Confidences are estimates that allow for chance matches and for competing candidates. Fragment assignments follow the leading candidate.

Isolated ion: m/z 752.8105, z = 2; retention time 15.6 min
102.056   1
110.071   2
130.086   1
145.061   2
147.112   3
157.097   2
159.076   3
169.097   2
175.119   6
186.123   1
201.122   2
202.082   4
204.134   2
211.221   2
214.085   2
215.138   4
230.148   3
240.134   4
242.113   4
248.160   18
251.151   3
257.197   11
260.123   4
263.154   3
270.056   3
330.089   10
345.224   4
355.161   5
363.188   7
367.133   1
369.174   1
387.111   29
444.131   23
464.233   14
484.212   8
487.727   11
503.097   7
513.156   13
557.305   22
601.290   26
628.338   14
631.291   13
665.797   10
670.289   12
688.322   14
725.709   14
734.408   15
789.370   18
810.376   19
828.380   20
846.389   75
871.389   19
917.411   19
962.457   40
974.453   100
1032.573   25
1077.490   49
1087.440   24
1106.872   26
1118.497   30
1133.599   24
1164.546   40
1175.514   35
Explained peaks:
| m/z | ion |
|---|---|
| 147.112 | y1 |
| 248.160 | y2 |
| 363.188 | y3 |
| 464.233 | y4 |
| 601.290 | y5 |
| 688.322 | y6 |
| 789.370 | y7 |
| 846.389 | y8 |
| 974.453 | y10 |
| 487.727 | y10^2+ |
| 1118.497 | y12 |
| 1175.514 | y13 |
| 330.089 | b2 |
| 387.111 | b3 |
| 444.131 | b4 |
| 130.086 | y1-NH3 |
| 230.148 | y2-H2O |
| 828.380 | y8-H2O |
| 513.156 | b5-H2O |
| 145.061 | internal-GS |
| 159.076 | internal-GT |
| 202.082 | internal-GGS |
| 110.071 | imm(H) |
Candidates:
1) C[+39.9949]WGGSGAGTSHTDTK, 75%
2) another sequence or form, 25%
Observed mass: 1503.606 Da

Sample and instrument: The sample under study is from Chlamydomonas reinhardtii. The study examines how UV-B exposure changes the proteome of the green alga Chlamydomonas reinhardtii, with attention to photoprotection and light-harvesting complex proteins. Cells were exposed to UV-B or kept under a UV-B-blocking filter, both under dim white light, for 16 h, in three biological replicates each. Recorded for this sample: material: cells, membrane-enriched pellet; treatment: control (UV-B blocked); time: 16 h; medium: High Salt Medium. Enzyme: trypsin. Instrument of acquisition: Q Exactive HF.